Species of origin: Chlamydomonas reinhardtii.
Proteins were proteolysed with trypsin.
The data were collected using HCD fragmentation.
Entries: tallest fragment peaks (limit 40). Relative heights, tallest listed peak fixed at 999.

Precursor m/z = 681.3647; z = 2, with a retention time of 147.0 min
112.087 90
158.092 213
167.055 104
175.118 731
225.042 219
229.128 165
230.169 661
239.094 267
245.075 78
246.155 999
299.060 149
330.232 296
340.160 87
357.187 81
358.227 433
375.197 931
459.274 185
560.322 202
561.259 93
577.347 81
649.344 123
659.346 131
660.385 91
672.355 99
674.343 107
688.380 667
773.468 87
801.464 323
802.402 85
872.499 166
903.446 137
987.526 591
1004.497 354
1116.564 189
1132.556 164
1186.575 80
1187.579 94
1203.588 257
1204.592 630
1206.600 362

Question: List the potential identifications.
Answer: [TMT6plex]-QTTQIADEAR (0.99)

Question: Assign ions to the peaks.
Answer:
| m/z | ion |
|---|---|
| 112.087 | R-NH3 immonium |
| 158.092 | y1-NH3 |
| 175.118 | y1 |
| 229.128 | y2-NH3 |
| 230.169 | whole tag |
| 245.075 | internal DE |
| 246.155 | y2 |
| 330.232 | a1 |
| 357.187 | y3-H2O |
| 358.227 | b1 |
| 375.197 | y3 |
| 459.274 | b2 |
| 560.322 | b3 |
| 561.259 | y5 |
| 660.385 | a4 |
| 672.355 | prec-H2O++ |
| 674.343 | y6 |
| 688.380 | b4 |
| 773.468 | a5 |
| 801.464 | b5 |
| 802.402 | y7 |
| 872.499 | b6 |
| 903.446 | y8 |
| 987.526 | b7 |
| 1004.497 | y9 |
| 1116.564 | b8 |